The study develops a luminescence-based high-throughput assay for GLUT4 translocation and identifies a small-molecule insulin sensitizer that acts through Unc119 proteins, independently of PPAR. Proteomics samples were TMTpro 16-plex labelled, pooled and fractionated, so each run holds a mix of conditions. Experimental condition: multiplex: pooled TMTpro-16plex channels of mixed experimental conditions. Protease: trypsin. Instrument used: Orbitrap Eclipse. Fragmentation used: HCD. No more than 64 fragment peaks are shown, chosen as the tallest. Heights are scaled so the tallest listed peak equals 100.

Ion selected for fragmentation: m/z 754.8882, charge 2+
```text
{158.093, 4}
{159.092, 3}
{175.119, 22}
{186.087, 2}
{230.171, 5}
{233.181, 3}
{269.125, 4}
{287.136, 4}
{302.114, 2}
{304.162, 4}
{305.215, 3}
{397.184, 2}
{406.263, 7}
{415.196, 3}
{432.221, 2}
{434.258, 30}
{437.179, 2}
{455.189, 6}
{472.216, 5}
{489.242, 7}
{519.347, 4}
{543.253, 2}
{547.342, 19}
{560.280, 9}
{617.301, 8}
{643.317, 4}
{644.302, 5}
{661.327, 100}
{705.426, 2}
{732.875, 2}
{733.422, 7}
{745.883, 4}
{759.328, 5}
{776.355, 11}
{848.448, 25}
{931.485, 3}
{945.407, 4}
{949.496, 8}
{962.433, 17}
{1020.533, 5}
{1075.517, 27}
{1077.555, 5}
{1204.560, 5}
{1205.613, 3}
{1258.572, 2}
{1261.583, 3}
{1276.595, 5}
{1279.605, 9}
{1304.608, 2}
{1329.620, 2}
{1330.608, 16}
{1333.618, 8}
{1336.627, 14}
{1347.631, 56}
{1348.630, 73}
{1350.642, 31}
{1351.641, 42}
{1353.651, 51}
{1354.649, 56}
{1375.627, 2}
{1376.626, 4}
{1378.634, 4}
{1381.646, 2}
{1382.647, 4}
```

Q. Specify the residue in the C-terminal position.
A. R, that is, arginine.

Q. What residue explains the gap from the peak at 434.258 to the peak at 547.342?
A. The residue mass of leucine or isoleucine (L/I) is 113.084, which matches the gap of 113.084.

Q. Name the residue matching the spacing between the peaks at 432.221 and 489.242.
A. A residue mass of 57.021, that of glycine (G), matches the observed gap of 57.021.

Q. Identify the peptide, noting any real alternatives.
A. (+304.21)-EIWDTAGQER
Certainty: 0.99

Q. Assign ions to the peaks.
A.
y1	175.119
y2	304.162
y3	432.221
y4	489.242
y5	560.280
y6	661.327
y7	776.355
y8	962.433
y9	1075.517
b1	434.258
b2	547.342
b3	733.422
b4	848.448
b5	949.496
b6	1020.533
b7	1077.555
b8	1205.613
y1-NH3	158.093
y2-NH3	287.136
y3-NH3	415.196
y4-NH3	472.216
y5-NH3	543.253
y6-H2O	643.317
y6-NH3	644.302
y7-NH3	759.328
y8-NH3	945.407
b5-H2O	931.485
a1	406.263
a2	519.347
a3	705.426
p-H2O²⁺	745.883
internal-GQ	186.087
internal-WD	302.114
imm. W	159.092
whole tag	305.215

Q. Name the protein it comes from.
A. Ras-related protein Rab-5A (Rab5a, Q9CQD1), residues 72 to 81; the same sequence is also encoded elsewhere (other genes: 2).

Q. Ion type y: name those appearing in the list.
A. y1, y2, y3, y4, y5, y6, y7, y8 and y9.